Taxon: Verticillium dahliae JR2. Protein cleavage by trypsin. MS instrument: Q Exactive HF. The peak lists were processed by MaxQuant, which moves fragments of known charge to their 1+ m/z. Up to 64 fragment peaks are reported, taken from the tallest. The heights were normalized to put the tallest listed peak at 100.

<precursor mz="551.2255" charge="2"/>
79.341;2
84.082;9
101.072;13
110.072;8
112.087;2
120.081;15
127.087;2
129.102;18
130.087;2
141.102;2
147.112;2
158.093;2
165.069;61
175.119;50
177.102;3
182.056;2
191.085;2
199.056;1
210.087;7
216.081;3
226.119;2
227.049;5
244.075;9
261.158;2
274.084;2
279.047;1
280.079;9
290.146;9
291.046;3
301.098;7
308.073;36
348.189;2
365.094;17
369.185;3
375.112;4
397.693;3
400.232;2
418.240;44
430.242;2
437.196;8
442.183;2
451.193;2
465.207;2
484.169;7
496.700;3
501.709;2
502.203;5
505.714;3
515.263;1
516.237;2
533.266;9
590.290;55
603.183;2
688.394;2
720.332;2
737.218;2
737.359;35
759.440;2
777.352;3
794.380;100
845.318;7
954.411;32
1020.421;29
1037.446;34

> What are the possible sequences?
{"M(+15.99)C(+57.02)GFGDKDR": "very strong, 99%"}

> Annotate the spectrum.
  84.082 K-NH3 immonium
  112.087 R-NH3 immonium
  120.081 F immonium
  158.093 y1-NH3
  175.119 y1
  244.075 b2-CH4SO
  280.079 a2
  290.146 y2
  301.098 b3-CH4SO
  308.073 b2
  365.094 b3
  369.185 y6²⁺
  397.693 y7²⁺
  400.232 y3-H2O
  418.240 y3
  515.263 y4-H2O
  516.237 y4-NH3
  533.266 y4
  590.290 y5
  720.332 y6-NH3
  737.359 y6
  777.352 y7-NH3
  794.380 y7
  954.411 y8

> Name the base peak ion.
m/z 794.380 is assigned as y7, that is, the last 7 residues (GFGDKDR), charge 1+.

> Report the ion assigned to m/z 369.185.
m/z 369.185 is labelled y6²⁺, which refers to the last 6 residues (FGDKDR), charge 2+.